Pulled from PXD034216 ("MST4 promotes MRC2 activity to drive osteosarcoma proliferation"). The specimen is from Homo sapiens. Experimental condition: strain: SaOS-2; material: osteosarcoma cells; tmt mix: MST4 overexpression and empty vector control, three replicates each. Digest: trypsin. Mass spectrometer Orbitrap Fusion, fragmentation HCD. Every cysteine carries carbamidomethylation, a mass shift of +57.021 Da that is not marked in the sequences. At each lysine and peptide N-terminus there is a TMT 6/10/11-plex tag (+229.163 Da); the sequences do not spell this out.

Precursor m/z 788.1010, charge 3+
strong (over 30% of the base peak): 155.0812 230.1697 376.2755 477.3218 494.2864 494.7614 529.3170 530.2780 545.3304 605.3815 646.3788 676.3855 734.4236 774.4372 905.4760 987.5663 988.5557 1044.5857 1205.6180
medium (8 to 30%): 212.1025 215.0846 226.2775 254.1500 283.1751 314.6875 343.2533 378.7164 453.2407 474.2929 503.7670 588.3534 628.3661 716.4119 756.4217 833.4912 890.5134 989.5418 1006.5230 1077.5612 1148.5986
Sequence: LMATQMTAAGLGPGVEQTK, 0.99
Modifications: only the fixed ones | Formula: C96[13C]8H178N24[15N]2O31S2 | Calculated mass: 2361.2802 Da | Error: +0.4 ppm | Matched intensity: 74% | Backbone bonds with an ion: 18 of 18
Explained peaks: 155.08 is internal-GP; 212.10 is internal-GPG; 230.17 is cleaved tag; 254.15 is internal-PGV; 343.25 is b(1); 376.28 is y(1); 474.29 is b(2); 477.32 is y(2); 494.29 is y(7)++; 545.33 is b(3); 588.35 is y(3)-NH3; 605.38 is y(3); 628.37 is b(4)-H2O; 646.38 is b(4); 716.41 is y(4)-H2O; 734.42 is y(4); 756.42 is b(5)-H2O; 774.44 is b(5); 833.49 is y(5); 890.51 is y(6); 905.48 is b(6); 987.57 is y(7); 1006.52 is b(7); 1044.59 is y(8); 1077.56 is b(8); 1148.60 is b(9); 1205.62 is b(10)